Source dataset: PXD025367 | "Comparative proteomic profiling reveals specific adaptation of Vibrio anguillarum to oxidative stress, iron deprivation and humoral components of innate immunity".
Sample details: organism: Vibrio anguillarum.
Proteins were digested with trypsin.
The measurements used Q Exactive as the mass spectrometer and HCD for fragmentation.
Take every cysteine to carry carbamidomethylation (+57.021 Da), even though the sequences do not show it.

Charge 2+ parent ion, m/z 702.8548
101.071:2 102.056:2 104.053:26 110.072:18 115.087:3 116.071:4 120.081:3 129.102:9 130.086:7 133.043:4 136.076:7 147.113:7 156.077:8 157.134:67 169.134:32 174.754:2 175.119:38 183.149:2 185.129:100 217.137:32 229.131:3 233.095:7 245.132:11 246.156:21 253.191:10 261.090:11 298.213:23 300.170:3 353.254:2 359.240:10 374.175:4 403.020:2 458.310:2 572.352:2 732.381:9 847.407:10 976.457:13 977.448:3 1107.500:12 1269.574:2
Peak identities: y1 +R (175.12), y2 +A (246.16), y3 +L (359.24), y4 +V (458.31), y5 +N (572.35), y6 +C (732.38), y7 +N[Deamidated] (847.41), y8 +E (976.46), y9 +M (1107.50), b2 +LA (185.13), b3 +I (298.21), y2-NH3 (229.13), a2 (157.13), internal IM-CO (217.14), internal ME-CO (233.10), internal IM (245.13), internal ME (261.09), internal IME (374.18), E immonium (102.06), M immonium (104.05), C(cam) immonium (133.04)
Likeliest peptide: LAIMEN[Deamidated]CNVLAR
Probability: 99%
Close rivals: none in contention
Precursor mass error: +3.5 ppm
Measured neutral mass: 1403.695 Da
Order not shown by the fragments: L1-A2